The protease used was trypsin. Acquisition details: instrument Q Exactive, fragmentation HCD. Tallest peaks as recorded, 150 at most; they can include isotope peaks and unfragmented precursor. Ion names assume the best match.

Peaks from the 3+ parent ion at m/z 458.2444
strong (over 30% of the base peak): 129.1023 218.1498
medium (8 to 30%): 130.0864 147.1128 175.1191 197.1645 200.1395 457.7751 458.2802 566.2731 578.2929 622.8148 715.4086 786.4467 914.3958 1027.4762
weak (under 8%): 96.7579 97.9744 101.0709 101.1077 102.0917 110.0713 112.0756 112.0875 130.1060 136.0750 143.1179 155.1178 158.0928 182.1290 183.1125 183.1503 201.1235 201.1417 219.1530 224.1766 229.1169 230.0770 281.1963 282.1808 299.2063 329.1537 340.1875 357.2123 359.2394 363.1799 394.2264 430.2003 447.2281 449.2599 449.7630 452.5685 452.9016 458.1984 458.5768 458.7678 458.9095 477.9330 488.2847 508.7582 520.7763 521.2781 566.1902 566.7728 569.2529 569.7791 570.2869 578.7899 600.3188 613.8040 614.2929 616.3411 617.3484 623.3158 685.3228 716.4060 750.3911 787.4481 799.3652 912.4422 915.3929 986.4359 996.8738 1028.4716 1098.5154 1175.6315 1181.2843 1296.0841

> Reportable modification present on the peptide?
No modifications to list.

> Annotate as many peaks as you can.
y1: 147.1128
y2: 218.1498
y7++: 394.2264
y9++: 508.7582
y10++: 566.2731
y11++: 622.8148
b3: 357.2123
b9++: 520.7763
b10++: 578.2929
b11++: 613.8040
y1-H2O: 129.1023
y1-NH3: 130.0864
y2-NH3: 201.1235
y11-NH3++: 614.2929
b2-H2O: 224.1766
b3-NH3: 340.1875
b5-NH3: 569.2529
b6-NH3++: 363.1799
b10-NH3++: 569.7791
a1: 101.1077
p-NH3+++: 452.5685
imm R-NH3: 112.0875
y1-H2O 13C: 130.1060
y2 13C: 219.1530
p-NH3+++ 13C: 452.9016
b9++ 13C: 521.2781
y10++ 13C: 566.7728
b10++ 13C: 578.7899
y11++ 13C: 623.3158

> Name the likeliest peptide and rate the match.
KIDNDRLANDAK
Confidence in the match: 99%
Likely also present: KAVQEAIR, 2+, precursor 457.77. Ions: y1 175.1191, b2 200.1395, b3 299.2063, y3 359.2394, y4 488.2847, y5 616.3411, y6 715.4086, y7 786.4467